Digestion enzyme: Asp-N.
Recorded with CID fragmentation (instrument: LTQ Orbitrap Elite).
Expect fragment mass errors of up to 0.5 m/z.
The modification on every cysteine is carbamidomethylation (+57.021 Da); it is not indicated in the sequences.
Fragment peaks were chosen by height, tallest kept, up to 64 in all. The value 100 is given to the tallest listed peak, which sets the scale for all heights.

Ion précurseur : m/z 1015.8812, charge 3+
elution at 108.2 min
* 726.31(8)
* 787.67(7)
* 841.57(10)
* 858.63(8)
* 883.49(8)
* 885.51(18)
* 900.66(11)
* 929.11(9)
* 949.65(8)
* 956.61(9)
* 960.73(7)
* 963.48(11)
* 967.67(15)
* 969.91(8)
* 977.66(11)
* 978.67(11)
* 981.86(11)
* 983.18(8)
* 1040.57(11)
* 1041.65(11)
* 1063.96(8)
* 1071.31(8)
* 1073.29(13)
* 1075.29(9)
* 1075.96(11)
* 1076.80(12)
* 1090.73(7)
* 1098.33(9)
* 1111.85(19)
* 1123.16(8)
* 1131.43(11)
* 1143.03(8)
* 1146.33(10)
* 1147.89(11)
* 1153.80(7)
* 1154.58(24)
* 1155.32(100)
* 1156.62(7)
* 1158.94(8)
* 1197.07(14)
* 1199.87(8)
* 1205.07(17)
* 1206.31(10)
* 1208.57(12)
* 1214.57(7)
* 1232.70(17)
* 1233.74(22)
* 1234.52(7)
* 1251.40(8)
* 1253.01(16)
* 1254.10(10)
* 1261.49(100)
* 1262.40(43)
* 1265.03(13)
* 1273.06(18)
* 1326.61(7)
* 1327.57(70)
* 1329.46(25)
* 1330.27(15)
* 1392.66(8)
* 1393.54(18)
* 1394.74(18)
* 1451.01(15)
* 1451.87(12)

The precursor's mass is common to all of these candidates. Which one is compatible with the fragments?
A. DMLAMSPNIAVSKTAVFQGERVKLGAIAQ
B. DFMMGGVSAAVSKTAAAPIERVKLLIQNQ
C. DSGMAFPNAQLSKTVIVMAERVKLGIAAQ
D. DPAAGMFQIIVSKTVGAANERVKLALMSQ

Answer B: DFMMGGVSAAVSKTAAAPIERVKLLIQNQ. Looking at matched b and y ions, we get 1 for A, 16 for B, 3 for C and 0 for D.

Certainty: almost certain
Explained peaks:
| m/z | ion |
|---|---|
| 726.31 | y12 2+ |
| 841.57 | y25 3+ |
| 883.49 | y16 2+ |
| 1040.57 | y19 2+ |
| 1075.96 | y20 2+ |
| 1111.85 | y9 |
| 1153.80 | b12 |
| 1232.70 | y24 2+ |
| 1261.49 | y25 2+ |
| 1273.06 | b25 2+ |
| 1329.46 | b26 2+ |
| 1392.66 | y27 2+ |
| 1393.54 | b27 2+ |
| 1451.01 | y12 |
| 1451.87 | y12 isotope |